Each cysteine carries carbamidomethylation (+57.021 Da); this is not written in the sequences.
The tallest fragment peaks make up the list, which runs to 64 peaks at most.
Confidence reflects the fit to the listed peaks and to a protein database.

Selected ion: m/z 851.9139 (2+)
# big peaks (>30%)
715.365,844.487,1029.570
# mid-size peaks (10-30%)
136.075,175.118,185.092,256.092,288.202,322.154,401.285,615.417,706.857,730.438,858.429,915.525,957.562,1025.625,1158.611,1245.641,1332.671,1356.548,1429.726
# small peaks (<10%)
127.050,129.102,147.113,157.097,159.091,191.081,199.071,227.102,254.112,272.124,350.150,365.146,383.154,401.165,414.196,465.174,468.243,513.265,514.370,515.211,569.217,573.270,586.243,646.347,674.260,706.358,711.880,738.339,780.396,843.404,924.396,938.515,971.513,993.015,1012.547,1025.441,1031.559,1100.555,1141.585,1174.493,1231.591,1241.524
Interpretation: GSEPSSENANDTIILR 0.99
Calculated monoisotopic mass: 1701.8170 Da
Error: -2.2 ppm
Share of listed intensity explained: 67%
Bonds covered: 13 of 15
Residues whose order the peaks leave open: G1-E3
Fragment assignments:
  127.05 b2-18
  157.10 internal PS-28
  175.12 y1
  185.09 internal PS
  227.10 internal EP
  254.11 internal PSS-18
  256.09 b3-18
  272.12 internal PSS
  288.20 y2
  401.17 internal SEPS
  401.29 y3
  514.37 y4
  515.21 internal PSSEN
  586.24 internal PSSENA
  615.42 y5
  674.26 b7
  706.36 y13-18^2+
  706.86 y13-17^2+
  715.37 y13^2+
  730.44 y6
  843.40 parent-17^2+
  844.49 y7
  915.53 y8
  1012.55 y9-17
  1029.57 y9
  1141.59 y10-17
  1158.61 y10
  1245.64 y11
  1332.67 y12
  1429.73 y13

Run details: Taxon: Homo sapiens. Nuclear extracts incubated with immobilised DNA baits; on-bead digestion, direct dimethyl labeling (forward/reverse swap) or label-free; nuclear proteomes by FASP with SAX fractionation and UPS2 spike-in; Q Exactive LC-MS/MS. The fragmentation method was HCD.